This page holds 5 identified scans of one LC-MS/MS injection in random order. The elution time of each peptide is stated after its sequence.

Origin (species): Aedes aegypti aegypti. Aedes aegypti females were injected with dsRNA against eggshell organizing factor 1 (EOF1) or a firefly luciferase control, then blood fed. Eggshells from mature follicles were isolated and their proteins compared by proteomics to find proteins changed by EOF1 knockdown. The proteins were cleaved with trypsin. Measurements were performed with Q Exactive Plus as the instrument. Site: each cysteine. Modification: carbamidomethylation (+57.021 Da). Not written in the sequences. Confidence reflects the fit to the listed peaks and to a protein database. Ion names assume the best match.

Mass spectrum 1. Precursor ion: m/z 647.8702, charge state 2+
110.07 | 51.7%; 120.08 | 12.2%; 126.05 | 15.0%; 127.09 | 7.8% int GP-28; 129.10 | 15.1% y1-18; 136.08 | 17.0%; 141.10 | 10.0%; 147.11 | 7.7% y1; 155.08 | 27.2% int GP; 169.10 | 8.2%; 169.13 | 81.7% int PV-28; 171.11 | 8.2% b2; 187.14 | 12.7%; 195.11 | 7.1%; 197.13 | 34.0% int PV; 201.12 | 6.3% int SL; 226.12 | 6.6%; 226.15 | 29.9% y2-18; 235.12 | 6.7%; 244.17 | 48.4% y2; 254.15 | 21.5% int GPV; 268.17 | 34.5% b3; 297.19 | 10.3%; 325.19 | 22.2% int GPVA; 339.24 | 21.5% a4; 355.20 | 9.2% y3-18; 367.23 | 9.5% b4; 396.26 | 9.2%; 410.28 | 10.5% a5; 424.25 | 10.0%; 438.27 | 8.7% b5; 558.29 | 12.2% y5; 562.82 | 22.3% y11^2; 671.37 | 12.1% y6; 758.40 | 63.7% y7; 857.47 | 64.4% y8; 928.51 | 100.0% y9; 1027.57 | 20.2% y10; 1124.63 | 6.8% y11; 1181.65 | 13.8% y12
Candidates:
  IGPVAVSLNAEPK, probability 0.99
Retention time: 89.1 min

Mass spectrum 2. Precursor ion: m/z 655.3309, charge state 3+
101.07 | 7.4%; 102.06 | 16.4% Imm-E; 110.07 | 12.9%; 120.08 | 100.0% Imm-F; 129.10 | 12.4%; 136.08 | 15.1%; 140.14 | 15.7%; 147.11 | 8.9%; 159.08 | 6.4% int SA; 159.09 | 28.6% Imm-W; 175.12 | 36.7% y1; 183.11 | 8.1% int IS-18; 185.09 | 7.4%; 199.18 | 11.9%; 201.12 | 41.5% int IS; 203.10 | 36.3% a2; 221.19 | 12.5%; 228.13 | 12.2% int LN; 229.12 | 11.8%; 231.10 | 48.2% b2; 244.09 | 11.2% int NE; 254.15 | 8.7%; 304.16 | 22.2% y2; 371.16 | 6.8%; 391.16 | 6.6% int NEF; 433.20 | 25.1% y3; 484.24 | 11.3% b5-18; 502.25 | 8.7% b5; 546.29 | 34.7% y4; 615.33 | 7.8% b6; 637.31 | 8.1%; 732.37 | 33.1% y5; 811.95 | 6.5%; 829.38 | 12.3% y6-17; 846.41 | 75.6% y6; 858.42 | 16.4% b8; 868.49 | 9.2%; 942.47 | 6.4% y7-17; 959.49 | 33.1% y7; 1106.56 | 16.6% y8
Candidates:
  TEISALNEFINWLEER, probability 0.99
Retention time: 145.0 min

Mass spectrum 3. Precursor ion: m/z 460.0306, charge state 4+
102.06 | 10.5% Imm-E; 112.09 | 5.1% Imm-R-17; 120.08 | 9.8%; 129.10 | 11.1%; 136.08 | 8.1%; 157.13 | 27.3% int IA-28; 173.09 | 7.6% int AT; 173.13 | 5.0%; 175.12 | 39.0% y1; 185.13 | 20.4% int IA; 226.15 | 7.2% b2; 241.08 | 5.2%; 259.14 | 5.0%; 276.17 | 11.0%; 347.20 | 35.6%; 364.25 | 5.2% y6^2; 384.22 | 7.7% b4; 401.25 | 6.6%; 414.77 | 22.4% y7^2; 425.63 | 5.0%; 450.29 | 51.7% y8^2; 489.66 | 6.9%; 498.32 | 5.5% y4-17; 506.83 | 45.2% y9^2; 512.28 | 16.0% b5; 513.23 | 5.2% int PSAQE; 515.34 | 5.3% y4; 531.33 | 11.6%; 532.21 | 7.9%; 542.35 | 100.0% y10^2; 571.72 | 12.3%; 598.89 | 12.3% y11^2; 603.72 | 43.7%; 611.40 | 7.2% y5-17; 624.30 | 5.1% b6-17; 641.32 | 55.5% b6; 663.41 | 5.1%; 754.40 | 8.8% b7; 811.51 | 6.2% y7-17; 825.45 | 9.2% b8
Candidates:
  KPSAQEIALATVLALRR, probability 0.99
Retention time: 127.3 min

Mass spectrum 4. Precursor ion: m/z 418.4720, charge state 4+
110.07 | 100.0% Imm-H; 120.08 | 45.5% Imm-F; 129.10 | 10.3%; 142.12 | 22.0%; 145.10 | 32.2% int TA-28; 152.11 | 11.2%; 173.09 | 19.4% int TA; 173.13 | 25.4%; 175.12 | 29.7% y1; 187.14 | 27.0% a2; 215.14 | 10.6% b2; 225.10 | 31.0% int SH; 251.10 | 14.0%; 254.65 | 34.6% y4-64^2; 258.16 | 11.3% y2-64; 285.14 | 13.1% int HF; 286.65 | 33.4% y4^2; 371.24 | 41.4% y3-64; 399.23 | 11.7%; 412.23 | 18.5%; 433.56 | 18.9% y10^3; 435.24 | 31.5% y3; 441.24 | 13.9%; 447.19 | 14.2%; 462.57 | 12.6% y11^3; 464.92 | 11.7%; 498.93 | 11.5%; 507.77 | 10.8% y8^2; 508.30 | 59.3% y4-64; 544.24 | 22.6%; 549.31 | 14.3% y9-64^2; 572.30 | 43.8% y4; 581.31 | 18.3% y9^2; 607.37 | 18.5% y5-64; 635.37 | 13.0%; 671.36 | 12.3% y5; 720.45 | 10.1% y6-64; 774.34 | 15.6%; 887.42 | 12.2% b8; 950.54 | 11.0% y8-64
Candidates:
  LTASHFTELVHLM[+15.9949]R, probability 0.99
Retention time: 89.3 min

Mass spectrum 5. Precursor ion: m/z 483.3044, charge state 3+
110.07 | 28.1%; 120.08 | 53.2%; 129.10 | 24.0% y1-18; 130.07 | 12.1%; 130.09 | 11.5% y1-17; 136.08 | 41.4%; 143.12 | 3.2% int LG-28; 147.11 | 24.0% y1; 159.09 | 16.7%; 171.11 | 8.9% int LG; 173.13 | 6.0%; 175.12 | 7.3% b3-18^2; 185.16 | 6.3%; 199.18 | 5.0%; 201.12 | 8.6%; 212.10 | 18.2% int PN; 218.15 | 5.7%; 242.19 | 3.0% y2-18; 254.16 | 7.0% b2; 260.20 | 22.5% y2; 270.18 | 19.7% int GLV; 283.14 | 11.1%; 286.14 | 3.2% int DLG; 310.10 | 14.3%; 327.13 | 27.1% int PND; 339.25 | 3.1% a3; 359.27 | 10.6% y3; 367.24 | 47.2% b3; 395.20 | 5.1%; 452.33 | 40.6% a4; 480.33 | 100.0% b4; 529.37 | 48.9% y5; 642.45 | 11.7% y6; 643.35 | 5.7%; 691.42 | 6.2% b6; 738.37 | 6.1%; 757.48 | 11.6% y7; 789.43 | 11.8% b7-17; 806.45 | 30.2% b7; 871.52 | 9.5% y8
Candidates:
  RPLLPNDLGLVLK, probability 0.99
Retention time: 123.2 min